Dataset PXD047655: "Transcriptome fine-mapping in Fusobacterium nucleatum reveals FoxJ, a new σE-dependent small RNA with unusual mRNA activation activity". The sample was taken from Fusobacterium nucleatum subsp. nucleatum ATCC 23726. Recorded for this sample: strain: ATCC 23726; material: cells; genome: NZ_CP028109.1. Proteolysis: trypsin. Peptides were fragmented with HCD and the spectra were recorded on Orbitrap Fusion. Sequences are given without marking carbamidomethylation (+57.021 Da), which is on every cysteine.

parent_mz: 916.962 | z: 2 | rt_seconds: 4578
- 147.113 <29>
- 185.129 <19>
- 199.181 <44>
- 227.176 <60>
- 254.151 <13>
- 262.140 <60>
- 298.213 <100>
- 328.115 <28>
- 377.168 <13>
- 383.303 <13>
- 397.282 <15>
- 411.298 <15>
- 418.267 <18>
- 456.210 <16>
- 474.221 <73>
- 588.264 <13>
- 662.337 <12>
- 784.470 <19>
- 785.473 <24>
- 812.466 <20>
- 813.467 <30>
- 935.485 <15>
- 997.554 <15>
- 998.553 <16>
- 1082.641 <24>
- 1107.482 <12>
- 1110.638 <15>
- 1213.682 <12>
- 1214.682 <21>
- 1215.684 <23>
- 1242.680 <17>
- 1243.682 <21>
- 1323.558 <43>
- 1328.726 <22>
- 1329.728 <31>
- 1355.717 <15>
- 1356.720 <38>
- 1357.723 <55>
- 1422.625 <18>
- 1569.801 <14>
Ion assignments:
147.113 y1+
199.181 a2+
227.176 b2+
298.213 b3+
383.303 a4+
397.282 IALV internal
411.298 b4+
418.267 y4+
662.337 y6+
1107.482 y10+
1323.558 y12+
1422.625 y13+
Match: IIALVSEENSDEDSIAK
Probability correct: 0.99
Lower-ranked matches: -
PTMs: none
Chemical formula: C77H129N19O32
Calculated mass: 1831.9051 Da
Observed mass: 1831.909 Da